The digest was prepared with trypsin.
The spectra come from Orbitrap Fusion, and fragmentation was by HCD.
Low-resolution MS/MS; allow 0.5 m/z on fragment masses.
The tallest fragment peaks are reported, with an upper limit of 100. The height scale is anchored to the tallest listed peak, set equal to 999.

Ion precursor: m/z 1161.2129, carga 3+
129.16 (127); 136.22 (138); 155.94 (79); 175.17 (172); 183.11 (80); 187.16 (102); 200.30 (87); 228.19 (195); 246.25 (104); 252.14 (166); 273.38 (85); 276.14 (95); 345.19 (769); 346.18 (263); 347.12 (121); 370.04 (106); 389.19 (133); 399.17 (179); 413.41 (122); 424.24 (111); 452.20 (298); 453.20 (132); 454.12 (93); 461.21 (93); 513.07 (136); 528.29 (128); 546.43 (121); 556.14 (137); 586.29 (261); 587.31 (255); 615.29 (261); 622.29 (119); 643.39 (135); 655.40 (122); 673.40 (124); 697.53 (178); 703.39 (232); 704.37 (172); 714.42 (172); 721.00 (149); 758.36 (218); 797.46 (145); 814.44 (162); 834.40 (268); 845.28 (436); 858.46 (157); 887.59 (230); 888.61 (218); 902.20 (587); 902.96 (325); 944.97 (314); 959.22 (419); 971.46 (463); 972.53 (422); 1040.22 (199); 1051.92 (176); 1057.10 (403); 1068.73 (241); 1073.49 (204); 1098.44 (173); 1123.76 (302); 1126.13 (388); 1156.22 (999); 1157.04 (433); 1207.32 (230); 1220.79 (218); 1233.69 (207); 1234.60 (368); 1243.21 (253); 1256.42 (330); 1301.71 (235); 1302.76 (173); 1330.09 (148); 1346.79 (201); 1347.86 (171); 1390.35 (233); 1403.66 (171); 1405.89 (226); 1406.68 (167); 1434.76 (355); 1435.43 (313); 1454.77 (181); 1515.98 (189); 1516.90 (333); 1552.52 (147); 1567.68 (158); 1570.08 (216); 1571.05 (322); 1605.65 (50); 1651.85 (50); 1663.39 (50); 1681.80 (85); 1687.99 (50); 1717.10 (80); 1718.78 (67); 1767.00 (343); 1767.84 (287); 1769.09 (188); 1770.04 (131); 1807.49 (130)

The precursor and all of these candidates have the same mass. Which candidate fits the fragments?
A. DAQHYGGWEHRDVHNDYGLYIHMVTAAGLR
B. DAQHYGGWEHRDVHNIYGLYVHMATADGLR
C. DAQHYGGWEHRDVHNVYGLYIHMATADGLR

Pick B, DAQHYGGWEHRDVHNIYGLYVHMATADGLR.

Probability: 0.98
Peaks accounted for:
  136.22 immonium Y
  175.17 y1
  187.16 b2
  345.19 y3
  452.20 b4
  615.29 b5 or y6-NH3
  703.39 y7
  834.40 y8
  845.28 b14(2+)
  902.20 b15(2+)
  971.46 y9
  1040.22 b17(2+)
  1068.73 b18(2+)
  1073.49 y19(2+)
  1233.69 y11
  1256.42 b21(2+)
  1346.79 y12
  1347.86 y12 isotope
  1390.35 b23(2+)
  1403.66 y13
  1405.89 y24(2+)
  1515.98 y26(2+)